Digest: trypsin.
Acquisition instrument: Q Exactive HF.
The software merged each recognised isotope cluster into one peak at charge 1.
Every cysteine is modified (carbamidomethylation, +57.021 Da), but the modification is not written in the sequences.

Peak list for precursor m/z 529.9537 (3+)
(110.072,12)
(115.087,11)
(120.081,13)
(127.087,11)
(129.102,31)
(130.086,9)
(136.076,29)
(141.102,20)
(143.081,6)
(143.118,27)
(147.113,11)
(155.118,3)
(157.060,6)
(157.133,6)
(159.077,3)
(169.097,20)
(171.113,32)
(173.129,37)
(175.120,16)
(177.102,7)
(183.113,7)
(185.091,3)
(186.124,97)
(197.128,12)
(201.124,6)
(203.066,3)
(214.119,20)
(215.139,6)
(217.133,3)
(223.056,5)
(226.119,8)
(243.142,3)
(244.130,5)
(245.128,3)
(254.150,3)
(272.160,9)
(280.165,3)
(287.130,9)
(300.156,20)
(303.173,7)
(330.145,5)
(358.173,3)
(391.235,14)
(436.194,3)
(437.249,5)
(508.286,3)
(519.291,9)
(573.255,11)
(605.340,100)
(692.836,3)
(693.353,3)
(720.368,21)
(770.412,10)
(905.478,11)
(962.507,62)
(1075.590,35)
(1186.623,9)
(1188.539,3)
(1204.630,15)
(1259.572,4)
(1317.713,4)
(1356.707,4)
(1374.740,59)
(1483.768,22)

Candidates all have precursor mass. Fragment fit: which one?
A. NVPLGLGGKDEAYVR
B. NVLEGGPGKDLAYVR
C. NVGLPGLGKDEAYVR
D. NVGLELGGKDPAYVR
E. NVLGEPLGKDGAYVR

NVGLELGGKDPAYVR, candidate D. Matched b and y ion counts: 5 for A, 6 for B, 7 for C, 13 for D and 7 for E.

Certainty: high
Identified fragments: 136.076 immonium Y, 141.102 int. PA-CO, 143.118 int. GL-CO, 169.097 int. PA, 171.113 int. GL, 175.120 y1, 186.124 a2, 214.119 b2, 243.142 a3, 244.130 int. KD, 300.156 int. GLE, 303.173 y5++, 358.173 int. GGKD, 437.249 y3, 508.286 y4, 605.340 y5, 720.368 y6, 905.478 y8, 962.507 y9, 1075.590 y10, 1186.623 y11-H2O, 1204.630 y11, 1317.713 y12, 1374.740 y13